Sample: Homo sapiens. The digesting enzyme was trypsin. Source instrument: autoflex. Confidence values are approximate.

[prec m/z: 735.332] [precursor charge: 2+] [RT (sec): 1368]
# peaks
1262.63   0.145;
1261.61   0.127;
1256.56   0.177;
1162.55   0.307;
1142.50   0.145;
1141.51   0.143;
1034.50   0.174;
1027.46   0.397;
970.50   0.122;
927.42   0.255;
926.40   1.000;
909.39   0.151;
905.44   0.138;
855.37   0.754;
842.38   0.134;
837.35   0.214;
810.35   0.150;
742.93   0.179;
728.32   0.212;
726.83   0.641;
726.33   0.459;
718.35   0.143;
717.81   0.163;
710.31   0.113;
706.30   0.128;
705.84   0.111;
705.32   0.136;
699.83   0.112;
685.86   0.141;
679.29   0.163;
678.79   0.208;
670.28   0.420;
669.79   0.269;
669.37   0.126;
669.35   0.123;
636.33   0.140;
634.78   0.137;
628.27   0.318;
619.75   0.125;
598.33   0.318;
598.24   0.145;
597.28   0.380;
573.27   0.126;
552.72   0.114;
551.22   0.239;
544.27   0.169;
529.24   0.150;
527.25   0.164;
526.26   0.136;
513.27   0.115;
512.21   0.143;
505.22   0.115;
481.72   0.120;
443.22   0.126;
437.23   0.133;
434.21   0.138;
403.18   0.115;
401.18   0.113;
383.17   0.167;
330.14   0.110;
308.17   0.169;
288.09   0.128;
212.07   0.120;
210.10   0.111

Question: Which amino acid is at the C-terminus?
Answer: R, that is, arginine.

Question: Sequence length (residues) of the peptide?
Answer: Residue count: 12.

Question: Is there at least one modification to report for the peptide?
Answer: Yes, it is modified: carbamidomethylation on C11.

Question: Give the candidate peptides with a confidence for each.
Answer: ITNNTAEEYVC[Carbamidomethyl]R
Conf.: 99%
Alternative assignments: n/a

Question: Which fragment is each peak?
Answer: int. TNN at 330.14; int. NNTA at 401.18; y3 at 434.21; b4 at 443.22; y8-H2O 2+ at 505.22; b5-H2O at 526.26; b5-NH3 at 527.25; b5 at 544.27; y4 at 597.28; y10 2+ at 628.27; y11-H2O 2+ at 669.79; y11-NH3 2+ at 670.28; y11 2+ at 678.79; y5 at 726.33; p-NH3 2+ at 726.83; y6-H2O at 837.35; y6 at 855.37; y7 at 926.40; y8 at 1027.46; y9 at 1141.51

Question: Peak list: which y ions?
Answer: y3, y4, y5, y6, y7, y8, y9, y10 and y11.

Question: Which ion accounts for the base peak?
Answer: m/z 926.40 corresponds to y7, i.e. the last 7 residues (AEEYVCR), charge 1+.

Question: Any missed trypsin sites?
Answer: It has none.